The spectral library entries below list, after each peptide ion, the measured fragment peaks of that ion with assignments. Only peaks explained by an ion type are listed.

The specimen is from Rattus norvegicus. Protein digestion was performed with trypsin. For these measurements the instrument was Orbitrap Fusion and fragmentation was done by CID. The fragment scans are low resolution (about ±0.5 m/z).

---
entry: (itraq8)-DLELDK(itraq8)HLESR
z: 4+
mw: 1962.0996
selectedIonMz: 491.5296
peakList:
- [262.19, 33, "y2"]
- [321.22, 35, "y5(2+)"]
- [391.24, 41, "y3"]
- [420.28, 68, "b1"]
- [421.34, 23, "b1 iso1"]
- [477.95, 29, "y9(3+)"]
- [504.34, 50, "y4"]
- [515.40, 53, "b2-18 or y10(3+)"]
- [533.35, 27, "b2"]
- [568.38, 39, "b9(3+)"]
- [594.89, 26, "y7(2+)"]
- [641.38, 26, "y5"]
- [651.40, 26, "y8(2+)"]
- [661.90, 48, "b6(2+)"]
- [662.40, 100, "b3"]
- [663.39, 23, "b3 iso1"]
- [890.49, 29, "b5"]
How sure: 99%